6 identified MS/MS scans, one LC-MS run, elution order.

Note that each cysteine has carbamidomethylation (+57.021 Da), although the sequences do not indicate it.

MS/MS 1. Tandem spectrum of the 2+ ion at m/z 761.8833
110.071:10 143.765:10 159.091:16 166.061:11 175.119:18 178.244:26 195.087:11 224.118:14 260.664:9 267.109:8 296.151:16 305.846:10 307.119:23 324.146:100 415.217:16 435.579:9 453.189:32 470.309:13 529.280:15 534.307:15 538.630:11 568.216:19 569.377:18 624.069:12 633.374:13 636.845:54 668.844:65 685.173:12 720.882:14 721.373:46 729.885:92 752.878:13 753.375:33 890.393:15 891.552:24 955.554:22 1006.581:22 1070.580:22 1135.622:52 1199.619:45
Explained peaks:
mz,ion
175.119,y1 +R
534.307,y4 +IM[Oxidation]V
633.374,y5 +V
955.554,y8 +GHK
1070.580,y9 +D
1199.619,y10 +E
668.844,y11²⁺ +H
324.146,b2 +WH
453.189,b3 +E
568.216,b4 +D
890.393,b7 +GHK
470.309,y4-CH4SO
569.377,y5-CH4SO
891.552,y8-CH4SO
1006.581,y9-CH4SO
1135.622,y10-CH4SO
636.845,y11-CH4SO²⁺
296.151,a2
729.885,precursor-CH4SO²⁺
752.878,precursor-H2O²⁺
753.375,precursor-NH3²⁺
195.087,int. GH
267.109,int. HE
110.071,H immonium
159.091,W immonium
Best hit: WHEDGHKVIM[Oxidation]VR
How sure: almost certain, 99%
Could also be: n/a
Modified residues: oxidation on M10; Precursor error: +0.6 ppm; Bond coverage: 7 of 11; Observed mass: 1521.752 Da; Stretches of unproven order: G5-K7, I9-V11

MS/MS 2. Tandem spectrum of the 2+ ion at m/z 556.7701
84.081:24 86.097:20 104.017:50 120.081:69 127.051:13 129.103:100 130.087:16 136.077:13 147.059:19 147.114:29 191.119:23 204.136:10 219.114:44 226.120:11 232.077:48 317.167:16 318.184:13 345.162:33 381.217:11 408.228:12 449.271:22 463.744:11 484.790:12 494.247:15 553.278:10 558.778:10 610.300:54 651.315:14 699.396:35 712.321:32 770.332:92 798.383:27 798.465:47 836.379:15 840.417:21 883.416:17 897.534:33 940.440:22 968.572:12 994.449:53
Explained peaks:
mz,ion
147.114,y1 +K
204.136,y2 +G
408.228,y4 +FG
651.315,y6 +NE
798.383,y7 +F
463.744,y8²⁺ +K
129.103,y1-H2O
130.087,y1-NH3
84.081,K-NH3 immonium
120.081,F immonium
Best hit: ADKFNEFGGK
How sure: almost certain, 99%
Could also be: n/a
Modified residues: none; Precursor error: -3.8 ppm; Bond coverage: 6 of 9; Observed mass: 1111.526 Da; Stretches of unproven order: A1-D2, N5-E6, F7-G8

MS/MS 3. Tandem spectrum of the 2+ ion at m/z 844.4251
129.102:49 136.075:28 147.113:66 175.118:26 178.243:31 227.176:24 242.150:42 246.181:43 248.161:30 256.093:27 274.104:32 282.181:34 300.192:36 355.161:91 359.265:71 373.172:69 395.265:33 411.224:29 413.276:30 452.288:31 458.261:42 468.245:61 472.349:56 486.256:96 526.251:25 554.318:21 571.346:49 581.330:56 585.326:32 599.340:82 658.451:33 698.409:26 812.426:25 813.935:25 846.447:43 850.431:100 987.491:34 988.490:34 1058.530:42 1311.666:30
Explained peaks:
mz,ion
147.113,y1 +K
248.161,y2 +T
411.224,y3 +Y
526.251,y4 +D
850.431,y7 +PQV
987.491,y8 +H
1058.530,y9 +A
242.150,b3 +AGI
468.245,b10²⁺
129.102,y1-H2O
1311.666,y12-CH4SO
812.426,precursor-CH4SO²⁺
136.075,Y immonium
988.490,y8+i
Best hit: AGIAGM[Oxidation]IAHPQVDYTK
How sure: almost certain, 99%
Could also be: n/a
Modified residues: oxidation on M6; Precursor error: -2.5 ppm; Bond coverage: 9 of 15; Observed mass: 1686.836 Da; Stretches of unproven order: A1-I3, A4-I7, Q11-V12

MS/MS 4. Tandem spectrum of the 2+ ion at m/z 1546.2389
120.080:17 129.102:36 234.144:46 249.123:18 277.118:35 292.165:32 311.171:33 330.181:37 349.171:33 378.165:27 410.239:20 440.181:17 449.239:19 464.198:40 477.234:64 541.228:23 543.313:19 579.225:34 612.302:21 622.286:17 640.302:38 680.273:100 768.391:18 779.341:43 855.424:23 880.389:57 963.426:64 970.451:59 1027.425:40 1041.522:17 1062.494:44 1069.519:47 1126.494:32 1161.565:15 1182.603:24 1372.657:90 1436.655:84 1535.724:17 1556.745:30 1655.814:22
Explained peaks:
mz,ion
234.144,y2 +SK
349.171,y3 +D
464.198,y4 +D
579.225,y5 +D
680.273,y6 +T
779.341,y7 +V
880.389,y8 +T
1027.425,y9 +M[Oxidation]
1126.494,y10 +V
1436.655,y13 +PNV
1535.724,y14 +V
477.234,b4
640.302,b5 +Y
768.391,b6 +K
855.424,b7 +S
970.451,b8 +D
1069.519,b9 +V
1182.603,b10 +L
1556.745,b14
1655.814,b15 +V
129.102,y1-H2O
963.426,y9-CH4SO
1062.494,y10-CH4SO
1161.565,y11-CH4SO
1372.657,y13-CH4SO
330.181,b3-H2O
622.286,b5-H2O
449.239,a4
612.302,a5
1041.522,a9
249.123,int. TF
277.118,int. FE
292.165,int. YK
311.171,int. VPN
378.165,int. TFE
410.239,int. VPNV
440.181,int. FEY
541.228,int. TFEY
120.080,F immonium
Best hit: VTFEYKSDVLGTTDVPNVVM[Oxidation]TVTDDDSK
How sure: almost certain, 99%
Could also be: n/a
Modified residues: oxidation on M20; Precursor error: +1.3 ppm; Bond coverage: 18 of 27; Observed mass: 3090.463 Da; Stretches of unproven order: V1-E4, G11-D14, P16-V18, S27-K28

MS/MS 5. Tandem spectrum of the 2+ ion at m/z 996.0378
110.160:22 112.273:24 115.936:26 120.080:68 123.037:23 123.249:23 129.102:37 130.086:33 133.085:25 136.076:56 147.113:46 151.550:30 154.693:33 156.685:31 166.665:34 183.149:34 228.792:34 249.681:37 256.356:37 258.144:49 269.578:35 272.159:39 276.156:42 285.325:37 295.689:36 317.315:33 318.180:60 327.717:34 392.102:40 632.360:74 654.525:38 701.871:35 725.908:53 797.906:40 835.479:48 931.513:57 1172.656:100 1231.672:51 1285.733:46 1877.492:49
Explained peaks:
mz,ion
147.113,y1 +K
276.156,y2 +E
632.360,y5 +KLD
931.513,y8 +ALD
1172.656,y10 +LQ
1285.733,y11 +L
318.180,b3 +FGL
129.102,y1-H2O
130.086,y1-NH3
258.144,y2-H2O
272.159,int. GLT
120.080,F immonium
Best hit: FGLTASELLQALDKLDEK
How sure: highly likely, 90%
Could also be: n/a
Modified residues: none; Precursor error: -0.6 ppm; Bond coverage: 7 of 17; Taxon: Prevotella intermedia; Observed mass: 1990.061 Da; Stretches of unproven order: F1-L3, T4-E7, L9-Q10, A11-D13, K14-D16

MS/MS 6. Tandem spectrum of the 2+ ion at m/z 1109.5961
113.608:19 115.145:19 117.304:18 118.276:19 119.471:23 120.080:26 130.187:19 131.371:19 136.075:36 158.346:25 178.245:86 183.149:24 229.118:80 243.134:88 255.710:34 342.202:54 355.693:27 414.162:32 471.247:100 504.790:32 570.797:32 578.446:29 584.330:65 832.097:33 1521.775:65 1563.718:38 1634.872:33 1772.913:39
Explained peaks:
mz,ion
1521.775,y13
1634.872,y14 +I
229.118,b2 +DL
342.202,b3 +I
471.247,b4 +E
584.330,b5 +I
136.075,Y immonium
Best hit: DLIEIIGEEVDKVYLENVK
How sure: highly likely, 90%
Could also be: n/a
Modified residues: none; Precursor error: -0.2 ppm; Bond coverage: 5 of 18; Observed mass: 2217.178 Da; Stretches of unproven order: D1-L2, G7-K19

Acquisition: Organism(s): Prevotella intermedia ATCC 25611 = DSM 20706. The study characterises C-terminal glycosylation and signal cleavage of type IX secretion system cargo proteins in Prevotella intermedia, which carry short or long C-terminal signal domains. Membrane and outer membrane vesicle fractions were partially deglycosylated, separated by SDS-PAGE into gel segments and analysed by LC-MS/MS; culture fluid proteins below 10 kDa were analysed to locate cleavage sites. Anaerobic culture 24 h; membrane, vesicle and culture fluid fractions; partial TFMS deglycosylation; SDS-PAGE into 12 gel segments, in-gel trypsin digestion; nanoLC-MS/MS on Orbitrap Fusion Lumos with FAIMS (-25/-45 V), HCD and targeted CID. Sample details: strain: ATCC 25611; medium: brain-heart infusion and tryptic soy broth with hemin, vitamin K and cysteine; time: 24 h growth. Proteins were digested with trypsin. Note that the instrument was Orbitrap Fusion Lumos.